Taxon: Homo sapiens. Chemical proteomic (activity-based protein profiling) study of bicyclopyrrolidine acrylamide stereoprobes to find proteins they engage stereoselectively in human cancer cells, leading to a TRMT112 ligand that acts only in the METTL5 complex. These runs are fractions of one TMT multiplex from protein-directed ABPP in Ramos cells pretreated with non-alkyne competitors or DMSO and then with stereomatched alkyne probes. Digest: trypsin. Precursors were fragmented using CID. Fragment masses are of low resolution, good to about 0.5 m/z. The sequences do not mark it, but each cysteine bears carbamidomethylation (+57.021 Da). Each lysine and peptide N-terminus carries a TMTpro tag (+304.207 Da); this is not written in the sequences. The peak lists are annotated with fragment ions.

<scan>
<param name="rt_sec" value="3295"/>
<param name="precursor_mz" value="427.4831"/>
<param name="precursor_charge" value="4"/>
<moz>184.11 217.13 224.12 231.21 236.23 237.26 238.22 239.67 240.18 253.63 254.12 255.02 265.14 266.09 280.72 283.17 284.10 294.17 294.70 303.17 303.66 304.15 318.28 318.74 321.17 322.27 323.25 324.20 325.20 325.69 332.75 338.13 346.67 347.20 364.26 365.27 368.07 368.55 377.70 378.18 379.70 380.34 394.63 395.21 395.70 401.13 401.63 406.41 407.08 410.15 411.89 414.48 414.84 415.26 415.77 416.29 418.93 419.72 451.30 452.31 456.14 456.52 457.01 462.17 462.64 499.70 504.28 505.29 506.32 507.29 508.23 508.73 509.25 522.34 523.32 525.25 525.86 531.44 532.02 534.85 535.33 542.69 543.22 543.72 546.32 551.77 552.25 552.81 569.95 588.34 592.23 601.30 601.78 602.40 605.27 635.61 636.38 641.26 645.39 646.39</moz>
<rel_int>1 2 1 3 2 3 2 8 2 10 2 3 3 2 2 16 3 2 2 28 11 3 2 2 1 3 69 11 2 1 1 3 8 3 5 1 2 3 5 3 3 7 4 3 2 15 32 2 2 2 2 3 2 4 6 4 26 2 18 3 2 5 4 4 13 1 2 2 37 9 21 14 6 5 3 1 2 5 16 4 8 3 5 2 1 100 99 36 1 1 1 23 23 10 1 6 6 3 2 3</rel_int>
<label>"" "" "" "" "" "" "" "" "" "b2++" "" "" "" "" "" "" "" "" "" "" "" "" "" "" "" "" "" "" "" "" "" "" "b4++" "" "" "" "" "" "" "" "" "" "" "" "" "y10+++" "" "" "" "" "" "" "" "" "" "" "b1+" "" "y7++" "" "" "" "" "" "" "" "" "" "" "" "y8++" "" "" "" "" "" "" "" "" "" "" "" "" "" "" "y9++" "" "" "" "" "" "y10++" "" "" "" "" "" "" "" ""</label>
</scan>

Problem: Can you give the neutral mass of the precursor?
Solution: 1705.903 Da, the result of (m/z minus 1.00728) times 4.

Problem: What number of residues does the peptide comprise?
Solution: The peptide has 12 residues.

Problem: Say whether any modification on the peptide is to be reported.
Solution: None.

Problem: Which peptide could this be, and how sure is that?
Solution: NSVSNFLHSLER (0.99)